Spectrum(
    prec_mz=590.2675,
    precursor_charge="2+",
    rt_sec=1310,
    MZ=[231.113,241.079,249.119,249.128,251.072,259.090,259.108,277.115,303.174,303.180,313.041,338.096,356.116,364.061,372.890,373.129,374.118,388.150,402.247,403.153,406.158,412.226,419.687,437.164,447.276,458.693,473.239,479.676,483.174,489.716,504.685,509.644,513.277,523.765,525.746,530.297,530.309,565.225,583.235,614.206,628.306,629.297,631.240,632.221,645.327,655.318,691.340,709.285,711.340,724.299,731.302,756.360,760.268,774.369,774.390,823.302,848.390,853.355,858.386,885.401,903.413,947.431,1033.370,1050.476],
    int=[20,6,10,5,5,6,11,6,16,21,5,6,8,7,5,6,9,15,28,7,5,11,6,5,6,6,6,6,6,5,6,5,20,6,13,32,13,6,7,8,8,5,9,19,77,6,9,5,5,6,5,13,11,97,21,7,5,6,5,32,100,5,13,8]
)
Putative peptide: EFEEDQVAGR
Chance of being right: 0.99
Other contenders: none close
Mods: none; Formula: C49H74N14O20; Intensity explained: 61%; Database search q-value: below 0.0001; Protein: U3 small nucleolar RNA-interacting protein 2 (RRP9, A0A3Q1NCN2); Protein positions: 106-115; Species: Bos taurus; Order taken from the database: A8-R10
What each peak is:
- 241.079: int(EE-H2O)
- 249.128: a2
- 259.090: int(EE)
- 259.108: b2-H2O
- 277.115: b2
- 303.180: y3
- 374.118: int(EED)
- 388.150: b3-H2O
- 402.247: y4
- 406.158: b3
- 513.277: y5-NH3
- 525.746: y9++
- 530.309: y5
- 628.306: y6-NH3
- 632.221: b5-H2O
- 645.327: y6
- 756.360: y7-H2O
- 760.268: b6-H2O
- 774.369: y7
- 885.401: y8-H2O
- 903.413: y8
- 1050.476: y9

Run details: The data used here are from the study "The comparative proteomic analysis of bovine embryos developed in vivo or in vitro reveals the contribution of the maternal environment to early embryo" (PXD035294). Organism of origin: Bos taurus. Proteolytic enzyme: trypsin. These spectra were measured on timsTOF.